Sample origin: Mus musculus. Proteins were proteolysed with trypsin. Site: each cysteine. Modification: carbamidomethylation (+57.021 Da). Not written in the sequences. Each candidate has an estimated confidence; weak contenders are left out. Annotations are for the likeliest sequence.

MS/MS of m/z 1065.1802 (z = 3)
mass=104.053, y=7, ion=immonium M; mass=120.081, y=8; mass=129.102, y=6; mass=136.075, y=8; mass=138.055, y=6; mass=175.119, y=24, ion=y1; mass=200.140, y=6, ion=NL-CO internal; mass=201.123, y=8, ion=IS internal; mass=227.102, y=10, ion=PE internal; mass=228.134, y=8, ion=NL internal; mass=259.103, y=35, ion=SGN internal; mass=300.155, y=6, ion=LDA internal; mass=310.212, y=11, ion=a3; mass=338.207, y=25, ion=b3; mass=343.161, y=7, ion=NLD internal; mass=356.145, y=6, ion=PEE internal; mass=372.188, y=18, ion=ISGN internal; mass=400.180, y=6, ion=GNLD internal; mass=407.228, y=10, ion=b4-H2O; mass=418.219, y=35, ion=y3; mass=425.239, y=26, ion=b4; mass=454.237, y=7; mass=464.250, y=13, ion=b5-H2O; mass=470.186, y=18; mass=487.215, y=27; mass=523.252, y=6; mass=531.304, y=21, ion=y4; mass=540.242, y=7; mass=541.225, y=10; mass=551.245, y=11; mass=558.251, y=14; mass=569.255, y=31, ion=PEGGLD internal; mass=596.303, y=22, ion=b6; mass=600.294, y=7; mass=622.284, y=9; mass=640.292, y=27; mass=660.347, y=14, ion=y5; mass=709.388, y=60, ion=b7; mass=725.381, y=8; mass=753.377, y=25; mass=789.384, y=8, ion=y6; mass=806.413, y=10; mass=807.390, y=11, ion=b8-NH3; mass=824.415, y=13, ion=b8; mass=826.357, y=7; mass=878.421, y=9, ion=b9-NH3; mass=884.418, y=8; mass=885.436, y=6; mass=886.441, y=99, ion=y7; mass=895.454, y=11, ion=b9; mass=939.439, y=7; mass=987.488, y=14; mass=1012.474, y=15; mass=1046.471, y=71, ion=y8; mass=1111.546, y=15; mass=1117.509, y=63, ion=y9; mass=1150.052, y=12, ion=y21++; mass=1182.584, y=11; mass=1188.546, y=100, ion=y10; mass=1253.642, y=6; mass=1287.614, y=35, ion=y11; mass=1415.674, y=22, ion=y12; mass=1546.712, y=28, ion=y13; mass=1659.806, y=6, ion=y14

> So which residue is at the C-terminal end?
Residue: arginine (R).

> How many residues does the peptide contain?
The peptide has 30 residues.

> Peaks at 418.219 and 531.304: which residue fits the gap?
A difference of 113.085 is observed; it matches leucine or isoleucine (L/I), residue mass 113.084.

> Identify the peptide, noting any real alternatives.
(pyro)-QLISGNLDAPEGGLDAIMQVAACPEEIGWR
ID confidence: 99%

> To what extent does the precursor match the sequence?
From the calculated m/z, 1065.1813, an error of -1.0 ppm follows.

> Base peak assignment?
m/z: 1188.546 | Ion: y10 | Description: the last 10 residues (AACPEEIGWR), charge 1+

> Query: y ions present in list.
y1, y3, y4, y5, y6, y7, y8, y9, y10, y11, y12, y13, y14 and y21.

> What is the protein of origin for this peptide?
Integrin beta-2 (Itgb2, P11835), residues 225 to 254.